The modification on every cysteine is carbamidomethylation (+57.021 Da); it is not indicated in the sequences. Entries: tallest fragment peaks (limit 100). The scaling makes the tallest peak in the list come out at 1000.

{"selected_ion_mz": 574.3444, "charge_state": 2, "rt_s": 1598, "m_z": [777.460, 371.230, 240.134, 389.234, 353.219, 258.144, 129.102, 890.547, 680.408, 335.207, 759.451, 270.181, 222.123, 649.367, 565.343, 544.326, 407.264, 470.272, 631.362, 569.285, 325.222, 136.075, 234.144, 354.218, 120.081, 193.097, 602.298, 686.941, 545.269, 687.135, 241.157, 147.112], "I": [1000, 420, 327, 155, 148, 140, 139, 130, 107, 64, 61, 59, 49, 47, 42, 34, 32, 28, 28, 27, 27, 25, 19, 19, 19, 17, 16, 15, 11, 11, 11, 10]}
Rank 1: Q[+0.9840]KIPPLVHSK
Estimated probability: 0.99
Could also be: nothing close
Modifications: deamidation on Q1; Precursor error: -1.6 ppm; Explained intensity: 85%; Cleavages seen: 6 of 9; From protein: Cep170-like protein (CEP170P1, Q96L14); Residues: 75-84; Organism: Homo sapiens; Observed mass: 1146.674 Da; Order not fixed by the main ion series: Q1-K2, P5-L6, V7-H8
Explained peaks:
- 777.46: y7
- 371.23: b3
- 240.13: b2-H2O
- 389.23: y7 2+
- 353.22: b3-H2O
- 258.14: b2
- 129.10: y1-H2O
- 890.55: y8
- 680.41: y6
- 759.45: y7-H2O
- 544.33: internal-PPLVH
- 407.26: internal-PPLV
- 470.27: y4
- 234.14: y2
- 147.11: y1

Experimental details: organism=Homo sapiens. Fragmented by HCD.